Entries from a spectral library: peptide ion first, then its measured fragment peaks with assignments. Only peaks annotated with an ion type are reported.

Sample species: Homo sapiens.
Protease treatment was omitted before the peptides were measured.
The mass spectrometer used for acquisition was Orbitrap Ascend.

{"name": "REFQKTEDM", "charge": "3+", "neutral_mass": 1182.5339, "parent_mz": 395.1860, "peak_mz": [120.08, 150.06, 258.16, 272.14, 286.15, 346.12, 405.23, 433.22, 460.24, 474.22, 533.28, 561.28, 623.27, 672.35, 689.37, 772.41, 790.42, 1016.48, 1034.49], "height": [42, 41, 7, 8, 51, 8, 22, 48, 11, 9, 28, 100, 9, 21, 65, 26, 26, 29, 75], "ann": ["immonium F", "y1", "a2", "b4-H2O^2", "b2", "int. TED", "a3", "b3", "b7^2", "int. KTED", "a4", "b4", "y5", "b5-NH3", "b5", "b6-H2O", "b6", "b8-H2O", "b8"]}
Assignment confidence: secure